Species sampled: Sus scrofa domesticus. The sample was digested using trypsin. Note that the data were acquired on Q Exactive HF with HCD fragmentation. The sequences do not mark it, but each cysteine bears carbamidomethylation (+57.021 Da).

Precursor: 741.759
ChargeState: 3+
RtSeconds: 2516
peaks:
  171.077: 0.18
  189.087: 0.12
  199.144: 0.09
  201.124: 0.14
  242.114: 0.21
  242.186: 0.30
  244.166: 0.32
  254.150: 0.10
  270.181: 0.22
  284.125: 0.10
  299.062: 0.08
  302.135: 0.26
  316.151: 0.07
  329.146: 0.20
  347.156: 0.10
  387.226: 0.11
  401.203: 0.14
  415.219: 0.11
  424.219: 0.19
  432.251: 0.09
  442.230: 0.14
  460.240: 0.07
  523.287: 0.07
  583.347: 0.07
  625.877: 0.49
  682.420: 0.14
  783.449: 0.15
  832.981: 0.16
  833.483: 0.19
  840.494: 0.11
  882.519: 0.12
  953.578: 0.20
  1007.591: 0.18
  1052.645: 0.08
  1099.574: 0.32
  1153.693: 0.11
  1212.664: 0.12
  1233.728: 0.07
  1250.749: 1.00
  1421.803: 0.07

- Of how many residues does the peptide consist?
  Residue count: 21.

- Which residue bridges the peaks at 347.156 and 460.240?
  Spacing 113.084 -> leucine or isoleucine (L/I), residue mass 113.084.

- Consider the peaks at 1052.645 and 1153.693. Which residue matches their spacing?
  Gap of 101.048 observed, consistent with residue mass 101.048 for threonine (T).

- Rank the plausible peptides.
  STASLVVSDIPTVLTRPLEPK, 0.99

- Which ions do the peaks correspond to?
  b2-H2O (171.077), b2 (189.087), int(VV) (199.144), int(SL) (201.124), b3-H2O (242.114), y2 (244.166), int(VSD-H2O) (284.125), int(VSD) (302.135), int(SDI) (316.151), b4-H2O (329.146), b4 (347.156), int(VVSD) (401.203), int(VSDI) (415.219), b5-H2O (442.230), b5 (460.240), y5 (583.347), y11²⁺ (625.877), y12²⁺ (682.420), y14²⁺ (783.449), y15²⁺ (832.981), y15²⁺ iso1 (833.483), y7 (840.494), y16²⁺ (882.519), y8 (953.578), y9 (1052.645), y10 (1153.693), y11-NH3 (1233.728), y11 (1250.749)

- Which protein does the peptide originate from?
  Obscurin (OBSCN, A0A8W4FKS7), residues 2755 to 2775 (shared; other genes: 4).